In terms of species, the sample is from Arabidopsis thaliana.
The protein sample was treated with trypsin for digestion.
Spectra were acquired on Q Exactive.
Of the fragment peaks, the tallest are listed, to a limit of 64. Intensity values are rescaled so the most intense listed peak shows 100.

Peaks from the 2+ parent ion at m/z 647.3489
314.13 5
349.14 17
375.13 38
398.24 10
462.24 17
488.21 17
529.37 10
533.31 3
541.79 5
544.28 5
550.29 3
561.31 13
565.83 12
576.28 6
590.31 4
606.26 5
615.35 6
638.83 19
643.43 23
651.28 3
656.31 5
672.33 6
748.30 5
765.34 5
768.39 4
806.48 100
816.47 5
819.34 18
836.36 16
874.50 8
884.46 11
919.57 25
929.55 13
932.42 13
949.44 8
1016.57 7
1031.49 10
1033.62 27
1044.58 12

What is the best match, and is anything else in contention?
* M[Dioxidation]PNIYNALVVK | 90%

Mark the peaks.
y7 = 806.48 | b3 = 375.13 | y9 = 1033.62 | y8 = 919.57 | y6 = 643.43 | parent-NH3 2+ = 638.83 | b7-NH3 = 819.34 | internal-IYNA = 462.24 | b4 = 488.21 | b7 = 836.36 | b8-NH3 = 932.42 | y10 2+ = 565.83 | internal-NALV = 398.24 | b9-NH3 = 1031.49 | y5 = 529.37 | b8 = 949.44 | y9-NH3 = 1016.57 | b6-NH3 = 748.30 | b5 = 651.28

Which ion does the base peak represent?
Ion: y7. m/z: 806.48. Corresponds to the last 7 residues (YNALVVK), charge 1+.

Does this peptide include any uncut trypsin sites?
There are none.

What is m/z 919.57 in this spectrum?
The identity of the m/z 919.57 peak is y8: the last 8 residues (IYNALVVK), charge 1+.